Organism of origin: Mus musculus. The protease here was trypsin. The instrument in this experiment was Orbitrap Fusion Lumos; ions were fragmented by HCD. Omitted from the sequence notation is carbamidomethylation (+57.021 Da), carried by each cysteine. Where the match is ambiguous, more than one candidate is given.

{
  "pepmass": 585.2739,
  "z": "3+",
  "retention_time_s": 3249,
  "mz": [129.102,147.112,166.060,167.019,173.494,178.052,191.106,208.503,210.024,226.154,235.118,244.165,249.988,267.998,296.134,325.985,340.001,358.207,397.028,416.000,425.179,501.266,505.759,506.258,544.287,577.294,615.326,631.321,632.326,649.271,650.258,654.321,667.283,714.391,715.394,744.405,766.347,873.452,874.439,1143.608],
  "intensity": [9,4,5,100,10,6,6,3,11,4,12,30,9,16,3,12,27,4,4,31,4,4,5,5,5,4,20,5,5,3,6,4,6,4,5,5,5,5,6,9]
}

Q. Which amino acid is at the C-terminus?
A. The residue is lysine (K).

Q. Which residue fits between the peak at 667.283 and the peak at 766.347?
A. Here the gap is 99.064, a match for valine (V) with its residue mass of 99.068.

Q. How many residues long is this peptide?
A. The peptide has 15 residues.

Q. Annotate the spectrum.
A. 244.165 y2+, 615.326 y5+, 129.102 y1-H2O+, 874.439 y7+, 667.283 b6+, 650.258 b6-NH3+, 766.347 b7+, 544.287 y4+, 714.391 y6+, 147.112 y1+, 226.154 y2-H2O+, 358.207 y3+, 296.134 internal-AHS, 649.271 b6-H2O+

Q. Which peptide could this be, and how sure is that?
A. QAHSQDVNCVAWNPK (prob. 0.99)

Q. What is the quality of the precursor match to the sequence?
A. We calculate m/z 585.2740, so the error is -0.2 ppm.

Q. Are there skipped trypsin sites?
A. No, none.

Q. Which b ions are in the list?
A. b6 and b7.